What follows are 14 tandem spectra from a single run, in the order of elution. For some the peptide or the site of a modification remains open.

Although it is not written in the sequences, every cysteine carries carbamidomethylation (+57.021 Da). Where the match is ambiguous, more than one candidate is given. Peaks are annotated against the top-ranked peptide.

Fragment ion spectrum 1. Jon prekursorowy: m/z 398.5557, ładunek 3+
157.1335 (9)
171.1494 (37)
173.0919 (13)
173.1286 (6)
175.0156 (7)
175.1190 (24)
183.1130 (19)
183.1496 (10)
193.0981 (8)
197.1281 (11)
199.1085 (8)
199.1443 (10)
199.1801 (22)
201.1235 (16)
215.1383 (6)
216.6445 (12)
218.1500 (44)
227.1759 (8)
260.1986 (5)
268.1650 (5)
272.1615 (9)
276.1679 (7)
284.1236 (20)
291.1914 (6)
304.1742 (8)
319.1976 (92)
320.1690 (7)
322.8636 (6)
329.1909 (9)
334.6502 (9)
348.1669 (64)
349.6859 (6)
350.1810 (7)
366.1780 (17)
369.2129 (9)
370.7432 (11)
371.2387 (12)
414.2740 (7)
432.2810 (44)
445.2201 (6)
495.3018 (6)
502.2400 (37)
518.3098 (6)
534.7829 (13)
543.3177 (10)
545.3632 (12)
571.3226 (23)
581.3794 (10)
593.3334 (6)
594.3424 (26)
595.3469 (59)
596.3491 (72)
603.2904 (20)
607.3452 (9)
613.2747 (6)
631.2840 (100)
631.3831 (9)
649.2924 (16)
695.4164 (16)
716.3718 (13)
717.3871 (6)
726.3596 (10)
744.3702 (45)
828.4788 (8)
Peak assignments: internal TA at 173.0919 | internal IT-H2O at 197.1281 | internal LI-CO at 199.1801 | a2 at 201.1235 | internal IT at 215.1383 | y4++ at 216.6445 | y2 at 218.1500 | internal LI at 227.1759 | internal PGE at 284.1236 | y3 at 319.1976 | y6-NH3++ at 329.1909 | b3-H2O at 348.1669 | b3 at 366.1780 | y4-H2O at 414.2740 | y4 at 432.2810 | b4-H2O at 445.2201 | b5-H2O at 502.2400 | y5 at 545.3632 | b6-H2O at 631.2840 | b6 at 649.2924 | b7-H2O at 744.3702 | y8 at 828.4788
Best hit: EVHPGELITAK (0.99)
Matched intensity: 52%; Bonds covered: 5 of 10; Species: Aquifex aeolicus

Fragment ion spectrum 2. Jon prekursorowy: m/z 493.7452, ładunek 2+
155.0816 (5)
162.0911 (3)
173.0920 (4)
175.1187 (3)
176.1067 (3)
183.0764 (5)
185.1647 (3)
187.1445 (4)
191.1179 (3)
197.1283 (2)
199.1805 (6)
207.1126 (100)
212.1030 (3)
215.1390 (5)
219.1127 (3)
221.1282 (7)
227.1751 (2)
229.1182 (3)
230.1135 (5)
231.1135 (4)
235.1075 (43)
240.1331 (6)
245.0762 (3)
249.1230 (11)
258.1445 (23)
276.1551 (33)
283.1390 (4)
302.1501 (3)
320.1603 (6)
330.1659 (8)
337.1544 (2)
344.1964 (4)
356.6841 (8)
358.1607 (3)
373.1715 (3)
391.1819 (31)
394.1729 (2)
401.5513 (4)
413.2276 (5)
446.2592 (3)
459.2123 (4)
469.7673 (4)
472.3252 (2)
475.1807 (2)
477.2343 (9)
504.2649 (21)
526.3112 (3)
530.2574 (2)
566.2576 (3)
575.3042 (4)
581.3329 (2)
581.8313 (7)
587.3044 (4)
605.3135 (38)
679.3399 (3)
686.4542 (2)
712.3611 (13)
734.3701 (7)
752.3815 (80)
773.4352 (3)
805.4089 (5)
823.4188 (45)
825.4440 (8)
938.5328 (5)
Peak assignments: internal TI-CO at 187.1445 | internal AF-CO at 191.1179 | internal TI-H2O at 197.1283 | a2 at 207.1126 | internal TI at 215.1390 | internal AF at 219.1127 | internal FT-CO at 221.1282 | internal ID at 229.1182 | internal FT-H2O at 231.1135 | b2 at 235.1075 | internal DE at 245.0762 | internal FT at 249.1230 | y2-H2O at 258.1445 | y2 at 276.1551 | internal AFT-H2O at 302.1501 | internal AFT at 320.1603 | internal TID at 330.1659 | internal IDE at 358.1607 | y3-H2O at 373.1715 | y3 at 391.1819 | internal FTID at 477.2343 | y4 at 504.2649 | y5-H2O at 587.3044 | y5 at 605.3135 | y6-H2O at 734.3701 | y6 at 752.3815 | y7-H2O at 805.4089 | y7 at 823.4188
Best hit: YAFTIDEK (0.99)
Matched intensity: 77%; Bonds covered: 6 of 7; Species: Aquifex aeolicus
Probably co-isolated: EATQILIHEEGIK, charge 3, m/z 494.27; its peaks: y4 at 446.2592 | y5 at 575.3042 | y6 at 712.3611 | y7 at 825.4440 | y8 at 938.5328

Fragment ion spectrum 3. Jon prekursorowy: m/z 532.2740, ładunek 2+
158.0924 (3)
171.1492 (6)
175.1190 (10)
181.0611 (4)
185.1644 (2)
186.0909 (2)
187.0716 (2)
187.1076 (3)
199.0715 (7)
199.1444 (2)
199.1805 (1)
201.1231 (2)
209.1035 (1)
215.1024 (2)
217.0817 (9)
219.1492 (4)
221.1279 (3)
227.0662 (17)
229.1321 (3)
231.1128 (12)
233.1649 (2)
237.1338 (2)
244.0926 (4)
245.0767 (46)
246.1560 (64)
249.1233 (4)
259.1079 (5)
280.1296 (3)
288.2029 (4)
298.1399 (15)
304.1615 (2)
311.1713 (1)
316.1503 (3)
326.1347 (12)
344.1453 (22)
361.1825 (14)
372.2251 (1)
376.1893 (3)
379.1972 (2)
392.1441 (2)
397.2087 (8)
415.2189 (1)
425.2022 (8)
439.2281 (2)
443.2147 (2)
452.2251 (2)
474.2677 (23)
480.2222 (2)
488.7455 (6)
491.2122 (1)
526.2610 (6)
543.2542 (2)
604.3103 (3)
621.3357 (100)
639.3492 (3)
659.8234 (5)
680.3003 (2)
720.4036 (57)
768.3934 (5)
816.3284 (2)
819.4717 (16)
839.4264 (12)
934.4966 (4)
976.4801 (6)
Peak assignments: y1-NH3 at 158.0924 | internal VV-CO at 171.1492 | y1 at 175.1190 | internal DA at 187.0716 | internal DV-CO at 187.1076 | internal VV at 199.1444 | internal DV at 215.1024 | a2 at 217.0817 | b2-H2O at 227.0662 | y2-NH3 at 229.1321 | b2 at 245.0767 | y2 at 246.1560 | y5++ at 311.1713 | a3 at 316.1503 | b3-H2O at 326.1347 | b3 at 344.1453 | y3 at 361.1825 | internal FLD at 376.1893 | a4 at 415.2189 | b4-H2O at 425.2022 | b4 at 443.2147 | y4 at 474.2677 | y5-NH3 at 604.3103 | y5 at 621.3357 | y6 at 720.4036 | y7 at 819.4717 | y8 at 934.4966
Best hit: EDVVFLDAR (0.99)
Matched intensity: 75%; Bonds covered: 8 of 8; Species: Aquifex aeolicus

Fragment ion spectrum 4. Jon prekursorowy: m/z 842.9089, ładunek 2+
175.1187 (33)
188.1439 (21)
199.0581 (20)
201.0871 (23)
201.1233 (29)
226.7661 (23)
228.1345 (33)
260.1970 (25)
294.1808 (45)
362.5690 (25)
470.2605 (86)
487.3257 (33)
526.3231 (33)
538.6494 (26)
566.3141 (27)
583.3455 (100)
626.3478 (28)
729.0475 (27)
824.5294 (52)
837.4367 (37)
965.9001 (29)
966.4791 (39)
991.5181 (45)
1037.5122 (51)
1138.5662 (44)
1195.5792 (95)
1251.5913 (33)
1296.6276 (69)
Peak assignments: y2 at 294.1808 | y7 at 837.4367 | y8 at 966.4791 | y9 at 1037.5122 | y10 at 1138.5662 | y11 at 1195.5792 | y12 at 1296.6276
Best hit: LAGM[+15.9949]TGTAETEALEFK (0.90)
Matched intensity: 34%; Bonds covered: 7 of 15; Species: Aquifex aeolicus

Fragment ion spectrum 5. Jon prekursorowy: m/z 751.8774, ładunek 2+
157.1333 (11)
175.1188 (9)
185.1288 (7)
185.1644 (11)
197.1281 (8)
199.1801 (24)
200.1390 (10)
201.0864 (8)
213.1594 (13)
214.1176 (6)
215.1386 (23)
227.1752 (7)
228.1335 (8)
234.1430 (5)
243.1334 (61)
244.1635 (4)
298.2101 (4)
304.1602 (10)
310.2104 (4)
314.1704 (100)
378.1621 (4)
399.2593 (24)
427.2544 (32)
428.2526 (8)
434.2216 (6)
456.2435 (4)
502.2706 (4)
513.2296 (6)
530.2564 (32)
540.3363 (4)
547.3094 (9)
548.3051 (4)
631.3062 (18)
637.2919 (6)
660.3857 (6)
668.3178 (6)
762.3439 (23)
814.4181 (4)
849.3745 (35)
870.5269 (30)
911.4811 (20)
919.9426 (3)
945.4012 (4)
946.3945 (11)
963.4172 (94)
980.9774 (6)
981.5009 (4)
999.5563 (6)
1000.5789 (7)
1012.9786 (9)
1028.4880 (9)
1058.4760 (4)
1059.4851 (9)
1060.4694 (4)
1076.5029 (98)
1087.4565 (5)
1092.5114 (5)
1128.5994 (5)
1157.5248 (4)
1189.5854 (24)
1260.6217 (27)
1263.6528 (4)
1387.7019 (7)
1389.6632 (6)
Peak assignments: internal AI-CO at 157.1333 | y1 at 175.1188 | internal AI at 185.1288 | internal II-CO at 199.1801 | internal IN-CO at 200.1390 | internal EA at 201.0864 | a2 at 215.1386 | internal II at 227.1752 | internal IN at 228.1335 | b2 at 243.1334 | internal AII at 298.2101 | y2 at 304.1602 | b3 at 314.1704 | a4 at 399.2593 | b4 at 427.2544 | internal IINS at 428.2526 | y4-NH3 at 513.2296 | y4 at 530.2564 | b5 at 540.3363 | y5 at 631.3062 | y6 at 762.3439 | y7 at 849.3745 | y8-H2O at 945.4012 | y8-NH3 at 946.3945 | y8 at 963.4172 | y9 at 1076.5029 | y10 at 1189.5854 | y11 at 1260.6217 | y12 at 1389.6632
Best hit: IEAIINSMTPEER (0.99)
Matched intensity: 75%; Bonds covered: 11 of 12; Species: Aquifex aeolicus

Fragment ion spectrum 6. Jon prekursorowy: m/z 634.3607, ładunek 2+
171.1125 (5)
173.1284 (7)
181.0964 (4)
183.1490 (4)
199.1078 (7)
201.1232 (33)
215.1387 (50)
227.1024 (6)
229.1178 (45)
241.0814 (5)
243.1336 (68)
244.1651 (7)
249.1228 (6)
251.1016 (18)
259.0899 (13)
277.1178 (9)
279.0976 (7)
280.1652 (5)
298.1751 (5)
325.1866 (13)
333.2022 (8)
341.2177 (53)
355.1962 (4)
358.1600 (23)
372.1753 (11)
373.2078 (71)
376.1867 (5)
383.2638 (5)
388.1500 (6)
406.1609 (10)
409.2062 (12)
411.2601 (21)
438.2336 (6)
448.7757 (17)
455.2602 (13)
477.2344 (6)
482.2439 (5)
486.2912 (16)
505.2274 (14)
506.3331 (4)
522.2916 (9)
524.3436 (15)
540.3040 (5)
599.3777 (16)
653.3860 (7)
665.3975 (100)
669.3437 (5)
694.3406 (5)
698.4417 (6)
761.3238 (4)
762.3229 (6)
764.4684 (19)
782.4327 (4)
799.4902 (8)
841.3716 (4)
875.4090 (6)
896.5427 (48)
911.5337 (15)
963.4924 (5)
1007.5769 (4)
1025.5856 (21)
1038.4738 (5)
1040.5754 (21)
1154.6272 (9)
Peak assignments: internal PT-CO at 171.1125 | internal TV-CO at 173.1284 | internal PT-H2O at 181.0964 | internal PT at 199.1078 | internal TV at 201.1232 | a2 at 215.1387 | internal EP at 227.1024 | internal EE-H2O at 241.0814 | b2 at 243.1336 | internal EE at 259.0899 | internal PTV-H2O at 280.1652 | internal PTV at 298.1751 | y3-H2O at 355.1962 | b3 at 372.1753 | y3 at 373.2078 | internal PTVL at 411.2601 | y8++ at 448.7757 | y4 at 486.2912 | internal PTVLI at 524.3436 | y5 at 599.3777 | b6 at 669.3437 | y6 at 698.4417 | b7 at 782.4327 | y7 at 799.4902 | y8 at 896.5427 | y9-H2O at 1007.5769 | y9 at 1025.5856 | y10 at 1154.6272
Best hit: IEEPTVLIPEK (0.99)
Matched intensity: 50%; Bonds covered: 8 of 10; Species: Aquifex aeolicus
Probably co-isolated: VEEFVPINPPK, charge 2, m/z 634.85; its peaks: b2 at 229.1178 | y2 at 244.1651 | y3 at 341.2177 | b3 at 358.1600 | y4 at 455.2602 | b4 at 505.2274 | y6 at 665.3975 | y7 at 764.4684 | y8 at 911.5337 | y9 at 1040.5754

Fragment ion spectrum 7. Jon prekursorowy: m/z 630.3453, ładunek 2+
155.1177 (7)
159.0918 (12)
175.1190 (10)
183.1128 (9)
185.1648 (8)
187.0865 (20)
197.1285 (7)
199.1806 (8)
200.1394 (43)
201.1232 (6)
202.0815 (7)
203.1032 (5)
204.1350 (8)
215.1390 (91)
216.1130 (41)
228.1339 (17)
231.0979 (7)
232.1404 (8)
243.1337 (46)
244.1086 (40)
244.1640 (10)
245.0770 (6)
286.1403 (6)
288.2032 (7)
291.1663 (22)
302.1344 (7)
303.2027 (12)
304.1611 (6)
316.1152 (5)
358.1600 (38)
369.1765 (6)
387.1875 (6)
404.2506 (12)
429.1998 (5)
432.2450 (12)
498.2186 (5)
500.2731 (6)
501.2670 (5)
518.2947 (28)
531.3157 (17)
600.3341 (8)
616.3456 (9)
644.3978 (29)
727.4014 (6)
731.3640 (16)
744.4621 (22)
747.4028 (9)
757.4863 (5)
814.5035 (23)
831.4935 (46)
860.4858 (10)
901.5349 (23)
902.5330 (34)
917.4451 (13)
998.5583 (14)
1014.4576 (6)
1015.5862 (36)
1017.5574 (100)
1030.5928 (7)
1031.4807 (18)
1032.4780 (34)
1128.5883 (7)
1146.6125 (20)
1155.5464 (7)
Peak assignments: internal SL-H2O at 183.1128 | internal LN-CO at 200.1394 | internal SL at 201.1232 | y2 at 204.1350 | a2 at 215.1390 | internal LN at 228.1339 | b2 at 243.1337 | internal ED at 245.0770 | y3 at 291.1663 | internal EDA at 316.1152 | b3 at 358.1600 | internal DASL at 387.1875 | y4 at 404.2506 | b4 at 429.1998 | b5-H2O at 498.2186 | y5-NH3 at 501.2670 | y5 at 518.2947 | y7 at 744.4621 | y8 at 831.4935 | y9 at 902.5330 | y10 at 1017.5574 | y11-H2O at 1128.5883 | y11 at 1146.6125
Best hit: LEDASLLNLSGK (0.99)
Matched intensity: 52%; Bonds covered: 9 of 11; Species: Aquifex aeolicus

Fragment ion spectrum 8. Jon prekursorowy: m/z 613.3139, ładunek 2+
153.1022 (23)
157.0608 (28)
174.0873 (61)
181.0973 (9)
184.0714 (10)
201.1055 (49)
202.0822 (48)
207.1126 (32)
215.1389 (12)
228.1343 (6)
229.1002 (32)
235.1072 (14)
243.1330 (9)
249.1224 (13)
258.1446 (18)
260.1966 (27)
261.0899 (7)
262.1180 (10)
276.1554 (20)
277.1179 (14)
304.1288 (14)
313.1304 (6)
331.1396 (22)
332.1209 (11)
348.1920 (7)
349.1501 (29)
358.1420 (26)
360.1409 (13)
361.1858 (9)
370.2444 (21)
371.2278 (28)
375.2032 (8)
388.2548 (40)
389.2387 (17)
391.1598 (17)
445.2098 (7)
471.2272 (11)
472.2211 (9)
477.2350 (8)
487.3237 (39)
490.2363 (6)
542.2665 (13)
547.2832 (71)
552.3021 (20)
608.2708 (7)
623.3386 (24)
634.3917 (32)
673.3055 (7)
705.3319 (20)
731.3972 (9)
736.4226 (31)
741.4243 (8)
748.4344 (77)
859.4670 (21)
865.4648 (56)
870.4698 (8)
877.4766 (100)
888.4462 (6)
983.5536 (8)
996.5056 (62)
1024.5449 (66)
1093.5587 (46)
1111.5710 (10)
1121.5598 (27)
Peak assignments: a2 at 174.0873 | b2-H2O at 184.0714 | b2 at 202.0822 | internal SF-CO at 207.1126 | internal VQ at 228.1343 | internal SF at 235.1072 | internal FE-CO at 249.1224 | y2 at 260.1966 | internal NF at 262.1180 | internal FE at 277.1179 | b3-H2O at 331.1396 | b3-NH3 at 332.1209 | b3 at 349.1501 | internal NFV at 361.1858 | y3-H2O at 370.2444 | y3-NH3 at 371.2278 | internal FVQ at 375.2032 | y3 at 388.2548 | internal FEN at 391.1598 | y4 at 487.3237 | y9-H2O++ at 547.2832 | y5 at 634.3917 | y6 at 748.4344 | y7-H2O at 859.4670 | y7 at 877.4766 | y8 at 1024.5449 | y9-H2O at 1093.5587 | y9 at 1111.5710
Best hit: NSFENFVQLK (0.99)
Matched intensity: 58%; Bonds covered: 8 of 9; Species: Aquifex aeolicus
Probably co-isolated: MPMELAYIEK, charge 2, m/z 612.80; its peaks: b2 at 229.1002 | y2 at 276.1554 | b3 at 360.1409 | y3 at 389.2387 | y4 at 552.3021 | y5 at 623.3386 | b6 at 673.3055 | y6 at 736.4226 | y7 at 865.4648 | y8 at 996.5056

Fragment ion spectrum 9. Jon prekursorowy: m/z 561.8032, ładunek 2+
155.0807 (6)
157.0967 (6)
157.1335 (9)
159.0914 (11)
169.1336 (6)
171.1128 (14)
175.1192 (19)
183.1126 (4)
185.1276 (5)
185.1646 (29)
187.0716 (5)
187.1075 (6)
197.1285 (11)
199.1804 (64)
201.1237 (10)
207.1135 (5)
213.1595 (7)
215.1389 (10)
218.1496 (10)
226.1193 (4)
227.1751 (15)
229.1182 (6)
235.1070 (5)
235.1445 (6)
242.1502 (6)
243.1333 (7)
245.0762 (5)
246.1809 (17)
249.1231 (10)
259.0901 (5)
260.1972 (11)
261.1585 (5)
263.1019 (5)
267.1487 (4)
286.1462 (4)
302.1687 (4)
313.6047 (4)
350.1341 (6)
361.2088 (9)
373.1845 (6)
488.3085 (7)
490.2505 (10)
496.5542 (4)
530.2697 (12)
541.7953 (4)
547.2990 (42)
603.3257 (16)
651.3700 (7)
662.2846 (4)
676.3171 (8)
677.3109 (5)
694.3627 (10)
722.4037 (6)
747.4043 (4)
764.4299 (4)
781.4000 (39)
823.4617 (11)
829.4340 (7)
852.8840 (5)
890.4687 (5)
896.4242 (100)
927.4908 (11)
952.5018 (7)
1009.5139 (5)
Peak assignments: y1 at 175.1192 | a2 at 199.1804 | internal ID-CO at 201.1237 | internal SF-CO at 207.1135 | b2 at 227.1751 | internal ID at 229.1182 | internal SF at 235.1070 | y2-NH3 at 286.1462 | internal DSF at 350.1341 | internal PFQ at 373.1845 | y4-NH3 at 530.2697 | y4 at 547.2990 | y5 at 694.3627 | y6 at 781.4000 | y7 at 896.4242 | y8 at 1009.5139
Best hit: LIDSFPFQR (0.99)
Matched intensity: 49%; Bonds covered: 6 of 8; Species: Aquifex aeolicus

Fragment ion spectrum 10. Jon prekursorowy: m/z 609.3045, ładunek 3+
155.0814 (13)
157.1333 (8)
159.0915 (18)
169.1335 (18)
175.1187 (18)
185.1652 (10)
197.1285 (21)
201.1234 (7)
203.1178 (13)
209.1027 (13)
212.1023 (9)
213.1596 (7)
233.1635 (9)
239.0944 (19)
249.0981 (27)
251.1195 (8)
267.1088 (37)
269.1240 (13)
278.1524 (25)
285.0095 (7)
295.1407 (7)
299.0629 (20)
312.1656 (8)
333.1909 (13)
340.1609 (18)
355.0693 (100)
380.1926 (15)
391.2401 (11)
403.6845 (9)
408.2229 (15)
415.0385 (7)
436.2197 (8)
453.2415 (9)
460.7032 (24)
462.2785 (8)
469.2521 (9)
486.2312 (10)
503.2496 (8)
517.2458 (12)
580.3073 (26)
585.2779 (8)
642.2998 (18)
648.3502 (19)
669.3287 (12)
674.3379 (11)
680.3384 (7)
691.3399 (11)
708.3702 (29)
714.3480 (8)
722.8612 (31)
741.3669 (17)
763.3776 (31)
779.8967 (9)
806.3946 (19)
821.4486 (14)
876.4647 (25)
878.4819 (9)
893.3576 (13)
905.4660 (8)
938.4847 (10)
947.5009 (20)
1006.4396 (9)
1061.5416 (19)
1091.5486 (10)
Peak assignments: Imm-W at 159.0915 | b2 at 209.1027 | y2 at 333.1909 | b7++ at 403.6845 | b8++ at 460.7032 | b9++ at 517.2458 | y5 at 680.3384
Best hit: HASPFEHNIIAFEWK (0.90)
Matched intensity: 9%; Bonds covered: 6 of 14; Species: Aquifex aeolicus

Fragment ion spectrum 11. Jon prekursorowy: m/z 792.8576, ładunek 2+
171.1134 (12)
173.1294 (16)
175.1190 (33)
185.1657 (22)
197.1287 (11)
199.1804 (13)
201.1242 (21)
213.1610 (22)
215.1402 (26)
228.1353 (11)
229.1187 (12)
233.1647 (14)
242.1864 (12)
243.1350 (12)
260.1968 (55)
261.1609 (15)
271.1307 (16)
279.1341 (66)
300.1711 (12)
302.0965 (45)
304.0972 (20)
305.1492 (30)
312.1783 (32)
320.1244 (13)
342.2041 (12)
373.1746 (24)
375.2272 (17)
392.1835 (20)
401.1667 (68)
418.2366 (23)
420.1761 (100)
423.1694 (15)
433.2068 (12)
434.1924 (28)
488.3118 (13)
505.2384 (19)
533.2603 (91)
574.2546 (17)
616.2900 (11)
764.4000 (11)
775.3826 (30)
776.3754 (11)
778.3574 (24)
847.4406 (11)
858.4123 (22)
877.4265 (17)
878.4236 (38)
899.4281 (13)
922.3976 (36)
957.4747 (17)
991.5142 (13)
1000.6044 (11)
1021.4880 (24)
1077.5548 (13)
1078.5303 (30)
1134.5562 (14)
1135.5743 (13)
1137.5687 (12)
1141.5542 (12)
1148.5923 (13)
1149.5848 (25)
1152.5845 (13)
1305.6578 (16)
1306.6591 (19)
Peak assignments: y2-NH3 at 201.1242 | b3 at 304.0972 | y4 at 418.2366 | y8 at 922.3976 | y9-CH4SO at 957.4747 | y9 at 1021.4880 | y10 at 1134.5562
Best hit: MDGFLVM[+15.9949]PMEEAAK (0.45) / MDGFLVMPM[+15.9949]EEAAK (0.45)
The site of the modification is ambiguous.
Species: Aquifex aeolicus

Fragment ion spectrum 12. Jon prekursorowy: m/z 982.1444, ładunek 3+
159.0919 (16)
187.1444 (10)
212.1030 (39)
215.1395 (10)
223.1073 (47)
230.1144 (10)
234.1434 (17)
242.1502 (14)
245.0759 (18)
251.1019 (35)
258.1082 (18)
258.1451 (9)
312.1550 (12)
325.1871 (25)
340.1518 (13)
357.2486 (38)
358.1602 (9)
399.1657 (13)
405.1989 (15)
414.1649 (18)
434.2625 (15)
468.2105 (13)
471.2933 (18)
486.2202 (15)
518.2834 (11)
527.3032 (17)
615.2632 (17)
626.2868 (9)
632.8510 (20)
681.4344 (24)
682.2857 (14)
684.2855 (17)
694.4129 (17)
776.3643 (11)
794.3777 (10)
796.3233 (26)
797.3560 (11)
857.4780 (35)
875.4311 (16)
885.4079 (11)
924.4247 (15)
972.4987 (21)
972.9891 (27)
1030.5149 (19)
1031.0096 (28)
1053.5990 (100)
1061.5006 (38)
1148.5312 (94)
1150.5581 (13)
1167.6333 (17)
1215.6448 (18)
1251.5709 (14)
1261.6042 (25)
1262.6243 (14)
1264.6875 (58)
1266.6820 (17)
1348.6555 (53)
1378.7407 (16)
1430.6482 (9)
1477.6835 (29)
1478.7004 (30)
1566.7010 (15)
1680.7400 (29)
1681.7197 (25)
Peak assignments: Imm-W at 159.0919 | internal LT-CO at 187.1444 | internal NP at 212.1030 | internal LT at 215.1395 | a2 at 223.1073 | internal TQ at 230.1144 | y2 at 234.1434 | b2 at 251.1019 | b3 at 414.1649 | y4 at 434.2625 | y9++ at 527.3032 | b11++ at 626.2868 | y11++ at 632.8510 | internal PPGDWE at 682.2857 | y6 at 694.4129 | y7 at 857.4780 | b7 at 885.4079 | y17-H2O++ at 972.9891 | y18++ at 1030.5149 | y18++ isotope at 1031.0096 | y9 at 1053.5990 | b9-H2O at 1061.5006 | y10 at 1167.6333 | b11 at 1251.5709 | y11 at 1264.6875 | y12 at 1378.7407 | b13 at 1566.7010 | b14 at 1680.7400
Best hit: SYYTQNKPPGDWENPNPVYFLTVSK (0.99)
Matched intensity: 49%; Bonds covered: 12 of 24; Species: Aquifex aeolicus

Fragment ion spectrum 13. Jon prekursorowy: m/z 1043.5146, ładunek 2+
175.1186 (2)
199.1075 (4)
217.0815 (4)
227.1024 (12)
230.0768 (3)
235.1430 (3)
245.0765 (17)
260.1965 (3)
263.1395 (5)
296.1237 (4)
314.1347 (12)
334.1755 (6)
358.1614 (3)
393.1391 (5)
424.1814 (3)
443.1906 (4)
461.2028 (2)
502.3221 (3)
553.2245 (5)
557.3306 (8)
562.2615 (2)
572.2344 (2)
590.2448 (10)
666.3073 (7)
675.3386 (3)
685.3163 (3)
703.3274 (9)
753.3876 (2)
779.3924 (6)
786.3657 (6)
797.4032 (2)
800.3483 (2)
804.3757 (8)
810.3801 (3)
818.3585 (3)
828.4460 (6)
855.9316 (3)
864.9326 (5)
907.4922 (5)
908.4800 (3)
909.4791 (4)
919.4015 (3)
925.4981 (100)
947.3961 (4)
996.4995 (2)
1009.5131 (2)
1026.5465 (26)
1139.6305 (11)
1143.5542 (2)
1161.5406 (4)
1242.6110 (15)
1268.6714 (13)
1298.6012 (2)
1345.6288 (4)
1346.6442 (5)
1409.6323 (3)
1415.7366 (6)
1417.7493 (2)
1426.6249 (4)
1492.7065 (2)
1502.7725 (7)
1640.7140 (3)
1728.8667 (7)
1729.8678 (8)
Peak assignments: internal TP at 199.1075 | a2 at 217.0815 | internal PE at 227.1024 | internal ND at 230.0768 | b2 at 245.0765 | y2 at 260.1965 | internal PES-H2O at 296.1237 | internal PES at 314.1347 | b3 at 358.1614 | internal PPND at 424.1814 | internal PESF at 461.2028 | y4 at 502.3221 | internal PPNDE at 553.2245 | internal PESFE at 590.2448 | internal PPNDEI at 666.3073 | internal PESFEL at 703.3274 | b7-H2O at 800.3483 | b7 at 818.3585 | y7 at 828.4460 | y15-H2O++ at 855.9316 | y15++ at 864.9326 | y8-H2O at 907.4922 | y8-NH3 at 908.4800 | a8 at 919.4015 | y8 at 925.4981 | b8 at 947.3961 | y9-NH3 at 1009.5131 | y9 at 1026.5465 | y10 at 1139.6305 | y11 at 1268.6714 | y12 at 1415.7366 | y13 at 1502.7725 | y15 at 1728.8667 | y15 isotope at 1729.8678
Best hit: DELPESFELTPPNDEILK (0.99)
Matched intensity: 72%; Bonds covered: 11 of 17; Species: Aquifex aeolicus
Probably co-isolated: VYAIDVQEEMVNYAWEK, charge 2, m/z 1043.99; its peaks: b2 at 263.1395 | b3 at 334.1755 | y6 at 810.3801 | y11 at 1426.6249 | y13 at 1640.7140

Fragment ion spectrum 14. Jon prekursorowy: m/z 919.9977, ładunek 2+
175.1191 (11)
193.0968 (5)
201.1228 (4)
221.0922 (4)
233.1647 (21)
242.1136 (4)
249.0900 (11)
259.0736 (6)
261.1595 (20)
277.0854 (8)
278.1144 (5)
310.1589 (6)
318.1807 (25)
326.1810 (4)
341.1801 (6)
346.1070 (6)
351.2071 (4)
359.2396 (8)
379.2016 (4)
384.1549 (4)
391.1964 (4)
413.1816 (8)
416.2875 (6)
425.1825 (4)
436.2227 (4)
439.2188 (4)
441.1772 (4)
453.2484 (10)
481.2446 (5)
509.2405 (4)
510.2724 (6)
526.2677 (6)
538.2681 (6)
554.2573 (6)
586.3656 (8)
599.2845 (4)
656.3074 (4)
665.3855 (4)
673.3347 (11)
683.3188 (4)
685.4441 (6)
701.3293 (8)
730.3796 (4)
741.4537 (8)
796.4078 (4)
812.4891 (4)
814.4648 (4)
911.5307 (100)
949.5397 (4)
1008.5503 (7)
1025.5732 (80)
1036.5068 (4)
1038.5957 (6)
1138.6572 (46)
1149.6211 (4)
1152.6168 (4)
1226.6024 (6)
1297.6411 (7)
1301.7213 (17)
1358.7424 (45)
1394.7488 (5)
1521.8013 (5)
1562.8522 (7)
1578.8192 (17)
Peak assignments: y1 at 175.1191 | internal GY-CO at 193.0968 | internal GY at 221.0922 | a2 at 233.1647 | b2 at 261.1595 | internal GYG at 278.1144 | b3 at 318.1807 | y3 at 359.2396 | internal YGY at 384.1549 | internal YIN at 391.1964 | internal GYGY at 441.1772 | a4 at 453.2484 | b4 at 481.2446 | a5 at 510.2724 | b5 at 538.2681 | y5 at 586.3656 | a6 at 673.3347 | b6-H2O at 683.3188 | b6 at 701.3293 | b7-H2O at 796.4078 | y8 at 911.5307 | y9-NH3 at 1008.5503 | y9 at 1025.5732 | y10 at 1138.6572 | y11 at 1301.7213 | y12 at 1358.7424 | y13 at 1521.8013 | y14 at 1578.8192
Best hit: FLGYGYINPEVNIAIR (0.99)
Matched intensity: 72%; Bonds covered: 10 of 15; Species: Aquifex aeolicus

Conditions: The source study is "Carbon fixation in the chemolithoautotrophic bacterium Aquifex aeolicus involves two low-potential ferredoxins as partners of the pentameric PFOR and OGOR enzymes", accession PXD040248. Origin (species): Aquifex aeolicus. The sample: strain: VF5; material: cells; medium: SME mineral medium with thiosulfate under H2/CO2; time: late exponential phase; extract: total protein extract (5% SDS), S-Trap digestion. The proteins were cleaved with trypsin. Acquisition details: instrument Q Exactive, fragmentation HCD.